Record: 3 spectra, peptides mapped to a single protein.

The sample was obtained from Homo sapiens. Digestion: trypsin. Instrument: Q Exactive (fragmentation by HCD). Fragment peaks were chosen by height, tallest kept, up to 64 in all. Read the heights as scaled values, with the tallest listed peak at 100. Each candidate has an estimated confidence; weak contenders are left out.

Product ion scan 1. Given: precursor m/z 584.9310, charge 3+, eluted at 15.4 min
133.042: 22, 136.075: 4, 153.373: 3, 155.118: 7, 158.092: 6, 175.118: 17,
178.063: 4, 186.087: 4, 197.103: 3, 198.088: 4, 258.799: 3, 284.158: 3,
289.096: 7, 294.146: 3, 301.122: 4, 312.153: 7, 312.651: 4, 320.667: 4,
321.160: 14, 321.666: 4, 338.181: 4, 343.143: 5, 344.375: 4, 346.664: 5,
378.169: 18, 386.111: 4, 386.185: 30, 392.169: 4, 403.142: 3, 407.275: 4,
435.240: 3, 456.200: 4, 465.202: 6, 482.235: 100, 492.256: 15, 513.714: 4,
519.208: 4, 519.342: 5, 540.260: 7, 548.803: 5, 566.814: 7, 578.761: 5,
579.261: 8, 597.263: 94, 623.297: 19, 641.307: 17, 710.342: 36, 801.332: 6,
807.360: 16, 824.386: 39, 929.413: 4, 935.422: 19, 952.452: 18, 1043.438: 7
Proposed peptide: [Delta:H(2)C(2)]-KC[Carbamidomethyl]APGTC[Carbamidomethyl]QNLDGSYR, high, 90%
Peaks accounted for: 133.04 is imm(C(cam)); 136.08 is imm(Y); 155.12 is b1; 158.09 is y1-NH3; 175.12 is y1; 289.10 is int. C[Carbamidomethyl]Q; 312.15 is b6-H2O 2+; 321.16 is b6 2+; 338.18 is y2; 386.19 is b3; 392.17 is b7-H2O 2+; 456.20 is b8-H2O 2+; 465.20 is b8 2+; 482.24 is y4; 513.71 is b9-NH3 2+; 540.26 is b5; 578.76 is b10 2+; 579.26 is precursor-NH3 3+; 597.26 is y5; 623.30 is b6-H2O; 641.31 is b6; 710.34 is y6; 801.33 is b7; 807.36 is y7-NH3; 824.39 is y7; 935.42 is y8-NH3; 952.45 is y8; 1043.44 is b9

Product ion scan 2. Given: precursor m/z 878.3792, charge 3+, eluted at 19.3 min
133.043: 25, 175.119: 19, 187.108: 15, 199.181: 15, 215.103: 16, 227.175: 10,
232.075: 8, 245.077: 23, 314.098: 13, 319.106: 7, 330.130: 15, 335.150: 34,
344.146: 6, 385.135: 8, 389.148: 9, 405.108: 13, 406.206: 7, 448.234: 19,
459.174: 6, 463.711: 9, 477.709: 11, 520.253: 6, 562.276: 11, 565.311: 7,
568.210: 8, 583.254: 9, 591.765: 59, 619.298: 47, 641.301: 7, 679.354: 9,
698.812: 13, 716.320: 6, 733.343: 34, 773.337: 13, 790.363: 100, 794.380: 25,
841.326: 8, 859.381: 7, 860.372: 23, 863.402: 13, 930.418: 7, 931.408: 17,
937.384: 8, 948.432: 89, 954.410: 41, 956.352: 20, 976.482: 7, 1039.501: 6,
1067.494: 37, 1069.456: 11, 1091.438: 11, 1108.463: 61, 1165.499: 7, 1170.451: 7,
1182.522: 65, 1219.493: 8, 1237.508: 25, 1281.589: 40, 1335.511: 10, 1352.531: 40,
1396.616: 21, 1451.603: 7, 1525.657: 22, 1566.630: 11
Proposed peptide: ILSHNNDC[Carbamidomethyl]IDVDEC[Carbamidomethyl]ASGNGNLC[Carbamidomethyl]R, very high, 99%
Peaks accounted for: 133.04 is imm(C(cam)); 175.12 is y1; 187.11 is int. DV-CO; 199.18 is a2; 215.10 is int. DV; 227.18 is b2; 232.08 is int. C[Carbamidomethyl]A; 245.08 is int. DE; 319.11 is int. C[Carbamidomethyl]AS; 330.13 is int. DVD; 335.15 is y2; 344.15 is int. VDE; 389.15 is int. DC[Carbamidomethyl]I; 405.11 is int. DEC[Carbamidomethyl]; 448.23 is y3; 459.17 is int. DVDE; 477.71 is b8 2+; 562.28 is y4; 565.31 is b5; 583.25 is b10-NH3 2+; 591.77 is b10 2+; 619.30 is y5; 641.30 is b11 2+; 679.35 is b6; 698.81 is b12 2+; 716.32 is y6-NH3; 733.34 is y6; 773.34 is y7-NH3; 790.36 is y7; 794.38 is b7; 859.38 is y8-H2O; 860.37 is y8-NH3; 930.42 is y9-H2O; 931.41 is y9-NH3; 937.38 is b8-NH3; 948.43 is y9; 954.41 is b8; 1039.50 is a9; 1067.49 is b9; 1091.44 is y10-NH3; 1108.46 is y10; 1165.50 is b10-NH3; 1182.52 is b10; 1219.49 is y11-H2O; 1237.51 is y11; 1281.59 is b11; 1335.51 is y12-NH3; 1352.53 is y12; 1396.62 is b12; 1451.60 is y13; 1525.66 is b13; 1566.63 is y14

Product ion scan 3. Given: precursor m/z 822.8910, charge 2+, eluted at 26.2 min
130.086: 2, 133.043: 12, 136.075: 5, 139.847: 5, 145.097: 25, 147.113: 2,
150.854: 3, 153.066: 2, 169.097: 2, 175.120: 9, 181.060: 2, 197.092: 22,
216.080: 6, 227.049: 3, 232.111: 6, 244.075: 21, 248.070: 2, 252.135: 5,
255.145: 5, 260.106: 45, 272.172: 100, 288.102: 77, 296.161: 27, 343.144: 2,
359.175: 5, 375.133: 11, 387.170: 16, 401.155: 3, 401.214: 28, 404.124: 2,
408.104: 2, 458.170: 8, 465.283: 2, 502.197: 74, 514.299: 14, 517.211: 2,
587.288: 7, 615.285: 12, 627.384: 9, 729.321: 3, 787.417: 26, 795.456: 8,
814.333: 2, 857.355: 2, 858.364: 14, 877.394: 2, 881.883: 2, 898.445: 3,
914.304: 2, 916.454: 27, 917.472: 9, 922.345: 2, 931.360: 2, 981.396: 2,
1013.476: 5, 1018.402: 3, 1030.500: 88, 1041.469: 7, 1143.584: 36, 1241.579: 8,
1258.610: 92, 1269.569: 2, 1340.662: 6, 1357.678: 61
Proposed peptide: [Delta:H(2)C(2)]-TC[Carbamidomethyl]VDINEC[Carbamidomethyl]LLEPR, high, 90%
Peaks accounted for: 133.04 is imm(C(cam)); 175.12 is y1; 255.15 is y2-NH3; 260.11 is a2; 272.17 is y2; 288.10 is b2; 359.18 is a3; 375.13 is int. C[Carbamidomethyl]VD; 387.17 is b3; 401.21 is y3; 404.12 is int. NEC[Carbamidomethyl]; 502.20 is b4; 514.30 is y4; 517.21 is int. INEC[Carbamidomethyl]; 587.29 is a5; 615.29 is b5; 627.38 is y5; 729.32 is b6; 787.42 is y6; 858.36 is b7; 898.45 is y7-H2O; 916.45 is y7; 1013.48 is y8-NH3; 1018.40 is b8; 1030.50 is y8; 1143.58 is y9; 1241.58 is y10-NH3; 1258.61 is y10; 1340.66 is y11-NH3; 1357.68 is y11

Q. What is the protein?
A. Fibrillin-1 (FBN1, P35555).